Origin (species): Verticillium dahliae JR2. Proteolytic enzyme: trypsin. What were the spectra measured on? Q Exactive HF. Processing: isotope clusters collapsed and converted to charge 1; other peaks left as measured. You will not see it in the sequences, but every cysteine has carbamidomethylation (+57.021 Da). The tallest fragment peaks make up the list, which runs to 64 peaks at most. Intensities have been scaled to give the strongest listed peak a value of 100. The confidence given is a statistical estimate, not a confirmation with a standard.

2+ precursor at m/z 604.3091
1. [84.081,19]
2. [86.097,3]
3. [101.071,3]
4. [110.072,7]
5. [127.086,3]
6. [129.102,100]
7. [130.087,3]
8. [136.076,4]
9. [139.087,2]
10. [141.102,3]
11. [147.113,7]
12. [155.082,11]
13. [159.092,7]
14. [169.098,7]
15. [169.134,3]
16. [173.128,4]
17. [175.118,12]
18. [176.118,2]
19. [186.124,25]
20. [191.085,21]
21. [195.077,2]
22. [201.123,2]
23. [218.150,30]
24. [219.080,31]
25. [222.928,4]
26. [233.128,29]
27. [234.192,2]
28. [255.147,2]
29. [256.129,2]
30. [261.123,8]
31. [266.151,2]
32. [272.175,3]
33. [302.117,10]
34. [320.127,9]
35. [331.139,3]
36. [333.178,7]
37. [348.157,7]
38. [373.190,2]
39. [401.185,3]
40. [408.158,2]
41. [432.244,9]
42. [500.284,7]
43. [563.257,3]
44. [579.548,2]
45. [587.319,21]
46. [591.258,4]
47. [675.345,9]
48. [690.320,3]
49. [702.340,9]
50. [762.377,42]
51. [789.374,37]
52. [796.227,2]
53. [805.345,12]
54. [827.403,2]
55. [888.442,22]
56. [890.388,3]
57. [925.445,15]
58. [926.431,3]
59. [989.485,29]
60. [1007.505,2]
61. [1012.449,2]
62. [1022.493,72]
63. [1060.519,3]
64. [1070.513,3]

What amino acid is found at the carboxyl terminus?
Lysine, i.e. K.

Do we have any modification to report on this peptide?
No.

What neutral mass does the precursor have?
M = (m/z − 1.00728) × 2 = 1206.604 Da.

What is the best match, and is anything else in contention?
GKPYSGWVDAK (99%)

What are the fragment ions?
imm(K-NH3) at 84.081, y1-H2O at 129.102, y1-NH3 at 130.087, imm(Y) at 136.076, y1 at 147.113, imm(W) at 159.092, b2-NH3 at 169.098, b2 at 186.124, y2-NH3 at 201.123, y2 at 218.150, b3-NH3 at 266.151, int SGW at 331.139, y3 at 333.178, int PYS at 348.157, y4 at 432.244, int PYSGW at 591.258, y6 at 675.345, int PYSGWV at 690.320, y7 at 762.377, y8 at 925.445, y9 at 1022.493

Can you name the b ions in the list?
b2.